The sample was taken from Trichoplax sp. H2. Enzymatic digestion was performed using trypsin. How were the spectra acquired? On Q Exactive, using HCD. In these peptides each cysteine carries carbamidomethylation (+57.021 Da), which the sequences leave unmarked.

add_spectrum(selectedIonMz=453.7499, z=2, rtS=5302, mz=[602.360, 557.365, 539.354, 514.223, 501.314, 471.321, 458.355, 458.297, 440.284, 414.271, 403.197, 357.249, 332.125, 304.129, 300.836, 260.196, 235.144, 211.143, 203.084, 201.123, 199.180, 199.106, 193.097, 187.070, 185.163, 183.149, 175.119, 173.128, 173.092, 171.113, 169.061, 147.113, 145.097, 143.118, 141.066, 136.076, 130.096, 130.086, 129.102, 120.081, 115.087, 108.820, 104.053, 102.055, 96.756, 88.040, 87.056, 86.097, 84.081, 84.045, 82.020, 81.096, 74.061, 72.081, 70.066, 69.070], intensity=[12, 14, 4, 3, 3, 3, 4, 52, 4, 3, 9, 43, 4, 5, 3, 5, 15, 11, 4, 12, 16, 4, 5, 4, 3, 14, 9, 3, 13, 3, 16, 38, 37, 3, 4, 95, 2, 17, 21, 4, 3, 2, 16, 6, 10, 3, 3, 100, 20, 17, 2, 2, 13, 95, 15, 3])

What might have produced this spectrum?
EGYVTPIK
Match confidence: 99%

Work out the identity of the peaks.
147.11 -> y1; 260.20 -> y2; 357.25 -> y3; 458.30 -> y4; 557.37 -> y5; 187.07 -> b2; 129.10 -> y1-H2O; 130.09 -> y1-NH3; 440.28 -> y4-H2O; 539.35 -> y5-H2O; 169.06 -> b2-H2O; 332.13 -> b3-H2O; 102.06 -> a1; 171.11 -> TP-CO internal; 173.13 -> VT-CO internal; 183.15 -> PI-CO internal; 199.11 -> TP internal; 201.12 -> VT internal; 211.14 -> PI internal; 70.07 -> imm. P; 72.08 -> imm. V; 74.06 -> imm. T; 84.05 -> imm. E-H2O; 84.08 -> imm. K-NH3; 86.10 -> imm. L/I; 136.08 -> imm. Y

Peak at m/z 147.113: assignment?
The signal at m/z 147.113 is annotated y1: the last residue (K), charge 1+.

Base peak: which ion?
Assignment for m/z 86.097: imm. L/I, i.e. the immonium ion of leucine or isoleucine.

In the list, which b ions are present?
b2.